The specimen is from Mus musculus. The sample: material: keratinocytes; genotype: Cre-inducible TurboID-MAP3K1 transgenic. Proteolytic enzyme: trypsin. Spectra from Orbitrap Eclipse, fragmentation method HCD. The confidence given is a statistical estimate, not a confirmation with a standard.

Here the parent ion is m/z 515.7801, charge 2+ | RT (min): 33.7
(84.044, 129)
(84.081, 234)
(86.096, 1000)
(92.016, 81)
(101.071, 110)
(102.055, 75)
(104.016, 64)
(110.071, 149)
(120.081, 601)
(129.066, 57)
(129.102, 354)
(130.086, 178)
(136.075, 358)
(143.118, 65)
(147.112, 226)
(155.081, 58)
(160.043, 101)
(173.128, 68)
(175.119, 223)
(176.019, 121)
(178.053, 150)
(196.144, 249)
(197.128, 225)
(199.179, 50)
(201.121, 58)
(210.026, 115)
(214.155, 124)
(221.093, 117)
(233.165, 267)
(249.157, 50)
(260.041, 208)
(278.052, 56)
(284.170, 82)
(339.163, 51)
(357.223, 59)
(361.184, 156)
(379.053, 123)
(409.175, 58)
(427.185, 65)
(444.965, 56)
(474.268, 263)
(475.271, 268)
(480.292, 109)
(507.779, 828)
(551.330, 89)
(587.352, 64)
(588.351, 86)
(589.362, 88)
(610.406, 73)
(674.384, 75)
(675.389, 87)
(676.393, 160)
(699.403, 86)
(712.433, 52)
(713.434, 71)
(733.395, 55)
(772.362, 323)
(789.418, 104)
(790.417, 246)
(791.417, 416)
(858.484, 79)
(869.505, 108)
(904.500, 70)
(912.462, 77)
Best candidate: QLDSIIGER - tentative, 50%; alternatively QLDSLLGER - tentative, 50%
The I/L forms fit the peaks equally well.
Assigned peaks (first sequence): imm E-18 = 84.044, imm L/I = 86.096, a1 = 101.071, imm E = 102.055, y1 = 175.119, a2 = 214.155, b3-18 = 339.163, y3 = 361.184, b4-17 = 427.185, y4 = 474.268, y5 = 587.352, y6 = 674.384, y7 = 789.418